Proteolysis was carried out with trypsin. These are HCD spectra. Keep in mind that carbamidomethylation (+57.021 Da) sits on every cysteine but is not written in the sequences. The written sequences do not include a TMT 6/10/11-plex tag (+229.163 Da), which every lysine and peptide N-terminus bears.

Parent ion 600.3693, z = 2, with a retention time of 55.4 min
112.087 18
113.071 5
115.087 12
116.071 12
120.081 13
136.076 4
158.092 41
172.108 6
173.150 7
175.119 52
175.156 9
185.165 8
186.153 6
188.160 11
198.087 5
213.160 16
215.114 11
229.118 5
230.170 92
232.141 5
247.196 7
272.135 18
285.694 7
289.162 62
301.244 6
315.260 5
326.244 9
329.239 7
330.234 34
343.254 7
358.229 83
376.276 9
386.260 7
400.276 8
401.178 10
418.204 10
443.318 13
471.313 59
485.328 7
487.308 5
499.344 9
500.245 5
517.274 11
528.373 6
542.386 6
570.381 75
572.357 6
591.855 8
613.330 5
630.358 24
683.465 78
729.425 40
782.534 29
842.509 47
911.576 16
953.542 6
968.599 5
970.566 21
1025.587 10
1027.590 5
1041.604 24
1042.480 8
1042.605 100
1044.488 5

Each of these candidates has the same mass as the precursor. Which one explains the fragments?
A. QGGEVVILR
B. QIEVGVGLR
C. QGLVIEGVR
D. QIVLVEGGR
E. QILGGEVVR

D: QIVLVEGGR. Matched b and y fragment ions: 3 for A, 5 for B, 3 for C, 15 for D and 5 for E.

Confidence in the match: very strong
Peak labels: 175.119 = y1 +R; 232.141 = y2 +G; 289.162 = y3 +G; 418.204 = y4 +E; 517.274 = y5 +V; 630.358 = y6 +L; 729.425 = y7 +V; 842.509 = y8 +I; 358.229 = b1 +Q; 471.313 = b2 +I; 570.381 = b3 +V; 683.465 = b4 +L; 782.534 = b5 +V; 911.576 = b6 +E; 968.599 = b7 +G; 158.092 = y1-NH3; 215.114 = y2-NH3; 272.135 = y3-NH3; 401.178 = y4-NH3; 500.245 = y5-NH3; 613.330 = y6-NH3; 330.234 = a1; 443.318 = a2; 542.386 = a3; 591.855 = prec-NH3^2+; 185.165 = int. IV-CO; 213.160 = int. IV; 229.118 = int. VE; 326.244 = int. IVL; 112.087 = imm(R-NH3); 230.170 = tag ion